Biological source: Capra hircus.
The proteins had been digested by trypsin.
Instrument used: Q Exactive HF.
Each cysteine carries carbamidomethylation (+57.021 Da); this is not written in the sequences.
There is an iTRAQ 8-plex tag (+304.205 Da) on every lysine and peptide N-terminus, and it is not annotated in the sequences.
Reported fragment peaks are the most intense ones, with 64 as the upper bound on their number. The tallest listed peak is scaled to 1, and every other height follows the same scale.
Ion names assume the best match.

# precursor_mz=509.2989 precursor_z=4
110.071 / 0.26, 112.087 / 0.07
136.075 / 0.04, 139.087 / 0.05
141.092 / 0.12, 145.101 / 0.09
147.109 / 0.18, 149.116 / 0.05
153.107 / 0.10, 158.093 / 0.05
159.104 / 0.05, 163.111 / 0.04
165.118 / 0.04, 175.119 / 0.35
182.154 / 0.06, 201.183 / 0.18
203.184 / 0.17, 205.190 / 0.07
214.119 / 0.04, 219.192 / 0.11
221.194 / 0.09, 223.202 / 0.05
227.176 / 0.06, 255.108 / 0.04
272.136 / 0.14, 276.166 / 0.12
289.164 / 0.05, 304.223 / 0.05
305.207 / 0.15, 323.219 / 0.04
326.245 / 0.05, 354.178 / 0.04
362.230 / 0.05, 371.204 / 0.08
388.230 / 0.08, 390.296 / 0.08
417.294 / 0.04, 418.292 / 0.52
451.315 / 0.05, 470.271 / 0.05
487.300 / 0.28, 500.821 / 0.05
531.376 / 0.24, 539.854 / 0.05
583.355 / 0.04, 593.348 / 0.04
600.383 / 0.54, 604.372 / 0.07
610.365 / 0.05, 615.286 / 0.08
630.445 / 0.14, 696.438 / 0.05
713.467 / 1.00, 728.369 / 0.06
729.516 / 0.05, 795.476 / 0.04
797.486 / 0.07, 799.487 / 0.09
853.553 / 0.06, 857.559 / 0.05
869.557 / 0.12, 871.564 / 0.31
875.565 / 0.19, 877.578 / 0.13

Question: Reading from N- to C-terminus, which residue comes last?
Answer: Arginine (R).

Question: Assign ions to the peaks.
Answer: 175.119 is y1, 276.166 is y2, 615.286 is y5, 728.369 is y6, 418.292 is b1, 531.376 is b2, 539.854 is b4 2+, 604.372 is b5 2+, 158.093 is y1-NH3, 390.296 is a1, 110.071 is H immonium, 112.087 is R-NH3 immonium

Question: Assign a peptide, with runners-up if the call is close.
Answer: LIDKEVISHDTR, near certain, 99%

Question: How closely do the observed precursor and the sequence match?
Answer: Calculated m/z: 509.3005; error: -3.2 ppm.

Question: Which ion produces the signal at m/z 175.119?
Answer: The ion observed at m/z 175.119 is y1. It represents the last residue (R), charge 1+.